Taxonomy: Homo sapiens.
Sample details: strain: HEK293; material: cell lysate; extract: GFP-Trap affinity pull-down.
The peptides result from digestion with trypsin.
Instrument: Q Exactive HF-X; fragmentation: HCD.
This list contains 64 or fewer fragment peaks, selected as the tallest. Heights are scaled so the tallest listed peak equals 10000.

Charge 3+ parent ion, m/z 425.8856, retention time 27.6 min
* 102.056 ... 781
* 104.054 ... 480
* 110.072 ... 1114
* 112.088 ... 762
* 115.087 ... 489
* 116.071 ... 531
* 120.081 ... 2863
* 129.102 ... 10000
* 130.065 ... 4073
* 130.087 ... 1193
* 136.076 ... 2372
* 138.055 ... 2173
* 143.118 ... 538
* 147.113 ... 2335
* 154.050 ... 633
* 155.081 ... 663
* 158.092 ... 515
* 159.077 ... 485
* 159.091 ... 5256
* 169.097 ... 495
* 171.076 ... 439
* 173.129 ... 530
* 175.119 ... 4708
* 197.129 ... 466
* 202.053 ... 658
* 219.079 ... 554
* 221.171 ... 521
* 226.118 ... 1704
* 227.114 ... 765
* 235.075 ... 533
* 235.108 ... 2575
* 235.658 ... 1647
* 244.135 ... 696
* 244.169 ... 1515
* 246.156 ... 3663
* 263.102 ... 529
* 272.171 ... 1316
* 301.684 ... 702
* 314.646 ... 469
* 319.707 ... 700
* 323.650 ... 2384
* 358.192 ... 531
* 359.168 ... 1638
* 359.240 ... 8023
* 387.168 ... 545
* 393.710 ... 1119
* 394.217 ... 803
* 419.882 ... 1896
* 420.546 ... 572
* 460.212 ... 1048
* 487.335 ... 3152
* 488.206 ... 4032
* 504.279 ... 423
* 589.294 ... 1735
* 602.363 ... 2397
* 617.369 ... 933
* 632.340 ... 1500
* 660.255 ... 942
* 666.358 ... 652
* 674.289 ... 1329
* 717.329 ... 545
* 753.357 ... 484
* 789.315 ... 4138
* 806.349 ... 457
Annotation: 175.119 (y1), 246.156 (y2), 359.240 (y3), 487.335 (y4), 244.169 (y4²⁺), 602.363 (y5), 301.684 (y5²⁺), 359.168 (b3), 488.206 (b4), 674.289 (b5), 789.315 (b6), 158.092 (y1-NH3), 235.658 (y4-NH3²⁺), 227.114 (b2-NH3), 460.212 (a4), 419.882 (precursor-H2O³⁺), 102.056 (imm(E)), 112.088 (imm(R-NH3)), 159.091 (imm(W))
Possible identities:
- SRDEWDKLAR (99%)
Modified residues: none
Precursor error: -1.4 ppm
Share of listed intensity explained: 46%
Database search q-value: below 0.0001
Neutral mass: 1274.635 Da